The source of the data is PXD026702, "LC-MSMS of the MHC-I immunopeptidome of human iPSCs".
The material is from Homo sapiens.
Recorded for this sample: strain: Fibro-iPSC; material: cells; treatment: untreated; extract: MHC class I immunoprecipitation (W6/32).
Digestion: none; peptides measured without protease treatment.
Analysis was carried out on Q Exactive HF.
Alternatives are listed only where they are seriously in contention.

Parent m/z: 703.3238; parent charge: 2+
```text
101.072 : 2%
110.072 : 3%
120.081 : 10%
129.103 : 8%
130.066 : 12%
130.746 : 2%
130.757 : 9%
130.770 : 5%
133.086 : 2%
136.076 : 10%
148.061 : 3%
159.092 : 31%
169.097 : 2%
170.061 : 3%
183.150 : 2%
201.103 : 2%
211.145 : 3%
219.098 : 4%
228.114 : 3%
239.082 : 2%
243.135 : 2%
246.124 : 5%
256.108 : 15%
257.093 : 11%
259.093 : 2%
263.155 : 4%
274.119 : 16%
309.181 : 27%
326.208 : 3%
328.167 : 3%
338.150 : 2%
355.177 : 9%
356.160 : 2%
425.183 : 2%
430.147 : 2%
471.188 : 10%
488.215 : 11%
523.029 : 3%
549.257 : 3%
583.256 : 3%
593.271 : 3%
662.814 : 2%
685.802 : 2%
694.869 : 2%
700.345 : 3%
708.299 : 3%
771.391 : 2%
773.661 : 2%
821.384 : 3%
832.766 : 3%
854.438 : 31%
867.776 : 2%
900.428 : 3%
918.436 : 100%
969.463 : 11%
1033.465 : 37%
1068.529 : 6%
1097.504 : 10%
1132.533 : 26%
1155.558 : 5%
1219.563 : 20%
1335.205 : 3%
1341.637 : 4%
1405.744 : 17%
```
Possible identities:
#1 WSVDPLDRAM[+15.9949]AE (almost certain, 99%)
Modified residues: oxidation on M10
Elemental formula: C60H92N16O21S
Calculated monoisotopic mass: 1404.6344 Da
Matched intensity: 63%
Backbone bonds with an ion: 9 of 11
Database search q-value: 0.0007
Source protein: Gelsolin (GSN, P06396)
Observed mass: 1404.633 Da
Fragment assignments: 148.061 -> y(1), 159.092 -> W immonium, 183.150 -> int(PL-CO), 211.145 -> int(PL), 219.098 -> y(2), 246.124 -> a(2), 256.108 -> b(2)-H2O, 274.119 -> b(2), 355.177 -> b(3)-H2O, 488.215 -> b(4), 593.271 -> y(5), 700.345 -> int(PLDRAM[+15.9949]), 708.299 -> y(6), 821.384 -> y(7), 854.438 -> y(8)-CH4SO, 900.428 -> y(8)-H2O, 918.436 -> y(8), 969.463 -> y(9)-CH4SO, 1033.465 -> y(9), 1068.529 -> y(10)-CH4SO, 1132.533 -> y(10), 1219.563 -> y(11)